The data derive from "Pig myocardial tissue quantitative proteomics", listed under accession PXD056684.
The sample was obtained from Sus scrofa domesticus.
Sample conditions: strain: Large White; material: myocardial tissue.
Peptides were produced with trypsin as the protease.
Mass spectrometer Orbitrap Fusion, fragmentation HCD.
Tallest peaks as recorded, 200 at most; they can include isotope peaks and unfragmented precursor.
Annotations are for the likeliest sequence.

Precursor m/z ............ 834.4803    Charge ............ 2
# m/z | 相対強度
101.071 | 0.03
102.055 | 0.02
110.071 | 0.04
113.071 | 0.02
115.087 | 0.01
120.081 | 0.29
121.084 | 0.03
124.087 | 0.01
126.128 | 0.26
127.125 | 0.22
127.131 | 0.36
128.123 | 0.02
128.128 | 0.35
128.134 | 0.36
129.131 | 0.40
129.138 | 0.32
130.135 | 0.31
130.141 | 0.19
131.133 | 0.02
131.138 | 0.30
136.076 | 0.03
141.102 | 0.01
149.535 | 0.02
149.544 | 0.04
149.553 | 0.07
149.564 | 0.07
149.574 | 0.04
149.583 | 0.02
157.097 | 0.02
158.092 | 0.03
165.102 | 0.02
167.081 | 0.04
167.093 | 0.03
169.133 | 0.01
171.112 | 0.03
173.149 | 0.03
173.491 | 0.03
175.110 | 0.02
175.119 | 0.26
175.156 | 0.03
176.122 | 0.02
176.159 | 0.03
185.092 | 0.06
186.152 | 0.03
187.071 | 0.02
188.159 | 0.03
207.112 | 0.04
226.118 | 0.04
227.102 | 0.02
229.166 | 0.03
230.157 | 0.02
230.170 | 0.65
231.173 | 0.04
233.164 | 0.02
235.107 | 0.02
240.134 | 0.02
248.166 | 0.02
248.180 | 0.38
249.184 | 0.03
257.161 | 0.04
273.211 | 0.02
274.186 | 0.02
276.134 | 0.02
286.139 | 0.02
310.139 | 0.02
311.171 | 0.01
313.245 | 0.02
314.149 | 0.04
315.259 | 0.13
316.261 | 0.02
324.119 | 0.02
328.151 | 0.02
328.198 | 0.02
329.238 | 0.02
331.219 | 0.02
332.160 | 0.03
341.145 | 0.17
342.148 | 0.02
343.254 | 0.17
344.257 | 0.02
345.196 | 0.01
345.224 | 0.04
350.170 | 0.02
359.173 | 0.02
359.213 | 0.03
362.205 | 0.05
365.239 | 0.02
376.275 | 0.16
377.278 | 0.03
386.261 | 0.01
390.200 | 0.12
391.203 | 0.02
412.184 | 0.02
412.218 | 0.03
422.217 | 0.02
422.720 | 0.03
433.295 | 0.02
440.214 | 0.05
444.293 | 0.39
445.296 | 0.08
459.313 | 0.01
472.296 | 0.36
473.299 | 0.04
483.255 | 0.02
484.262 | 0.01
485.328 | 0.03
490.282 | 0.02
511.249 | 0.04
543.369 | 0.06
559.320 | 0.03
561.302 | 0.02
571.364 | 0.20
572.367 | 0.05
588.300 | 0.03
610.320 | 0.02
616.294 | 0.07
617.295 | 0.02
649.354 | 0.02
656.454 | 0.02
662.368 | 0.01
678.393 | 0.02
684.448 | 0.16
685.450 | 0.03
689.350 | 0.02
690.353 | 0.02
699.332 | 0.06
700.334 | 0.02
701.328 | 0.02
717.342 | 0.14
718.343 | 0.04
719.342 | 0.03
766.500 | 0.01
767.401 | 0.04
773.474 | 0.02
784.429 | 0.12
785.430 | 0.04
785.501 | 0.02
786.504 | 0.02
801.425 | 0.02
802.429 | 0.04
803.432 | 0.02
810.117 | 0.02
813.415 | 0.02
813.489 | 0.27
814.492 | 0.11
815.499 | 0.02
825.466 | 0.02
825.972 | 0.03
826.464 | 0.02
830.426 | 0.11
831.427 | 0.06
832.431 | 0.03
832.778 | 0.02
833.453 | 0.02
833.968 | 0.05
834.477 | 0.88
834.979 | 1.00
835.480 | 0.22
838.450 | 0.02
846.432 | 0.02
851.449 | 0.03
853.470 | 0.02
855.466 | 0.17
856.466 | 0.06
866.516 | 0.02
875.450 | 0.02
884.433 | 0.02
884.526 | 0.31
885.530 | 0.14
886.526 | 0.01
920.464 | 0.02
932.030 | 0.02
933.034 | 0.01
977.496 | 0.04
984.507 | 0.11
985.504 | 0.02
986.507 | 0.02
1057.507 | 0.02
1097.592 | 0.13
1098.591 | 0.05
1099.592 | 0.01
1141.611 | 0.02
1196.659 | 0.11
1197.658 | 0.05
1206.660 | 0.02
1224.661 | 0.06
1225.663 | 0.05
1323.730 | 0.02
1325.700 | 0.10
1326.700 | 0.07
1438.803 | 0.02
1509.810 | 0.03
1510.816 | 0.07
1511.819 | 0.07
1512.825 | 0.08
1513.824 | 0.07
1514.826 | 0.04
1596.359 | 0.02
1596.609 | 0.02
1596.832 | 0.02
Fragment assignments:
* 834.979 = parent^2 isotope
* 834.477 = parent^2
* 230.170 = intact tag
* 129.131 = tag reporter
* 444.293 = y4
* 472.296 = b2
* 128.134 = tag reporter
* 127.131 = tag reporter
* 128.128 = tag reporter
* 129.138 = tag reporter
* 130.135 = tag reporter
* 884.526 = b6
* 131.138 = tag reporter
* 813.489 = b5
* 175.119 = y1
* 126.128 = tag reporter
* 835.480 = parent^2 2nd isotope
* 127.125 = tag reporter
* 571.364 = b3
* 130.141 = tag reporter
* 341.145 = PQD internal
* 343.254 = b1
* 855.466 = y8
* 684.448 = b4
* 885.530 = b6 isotope
* 315.259 = a1
* 1097.592 = y10
* 784.429 = y7
* 984.507 = y9
* 1196.659 = y11
* 814.492 = b5 isotope
* 1325.700 = y12
* 445.296 = y4 isotope
* 1326.700 = y12 isotope
* 1224.661 = b9
* 856.466 = y8 isotope
* 543.369 = a3
* 1225.663 = b9 isotope
* 1197.658 = y11 isotope
* 572.367 = b3 isotope
* 1098.591 = y10 isotope
* 440.214 = PQDV internal
* 785.430 = y7 isotope
* 231.173 = intact tag isotope
* 257.161 = y2-NH3
* 226.118 = PQ internal
* 767.401 = y7-NH3
* 473.299 = b2 isotope
* 511.249 = PQDVA internal
* 345.224 = y3
* 825.972 = parent-NH3^2
* 685.450 = b4 isotope
* 158.092 = y1-NH3
* 171.112 = VA internal
* 559.320 = y5
* 101.071 = imm. Q
* 985.504 = y9 isotope
* 412.184 = APQD internal
* 328.198 = y3-NH3
* 344.257 = b1 isotope
* 342.148 = PQD internal isotope
* 866.516 = b6-H2O
* 610.320 = PQDVAV internal
* 316.261 = a1 isotope
* 1206.660 = b9-H2O
* 656.454 = a4
* 825.466 = parent-H2O^2
* 102.055 = imm. E
* 815.499 = b5 2nd isotope
* 986.507 = y9 2nd isotope
* 286.139 = DVA internal
* 176.122 = y1 isotope
* 274.186 = y2
* 128.123 = tag reporter
* 131.133 = tag reporter
* 1323.730 = b10
* 886.526 = b6 2nd isotope
* 1099.592 = y10 2nd isotope
Top candidate: [TMT6plex]-LEVLEAPQDVAVR
Reliability: very strong, 99%
Modifications: a TMT 6/10/11-plex tag on the N-terminus
Elemental formula: C71[13C]4H127N18[15N]O23
Monoisotopic mass: 1666.9457 Da
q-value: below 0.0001
Observed mass: 1666.946 Da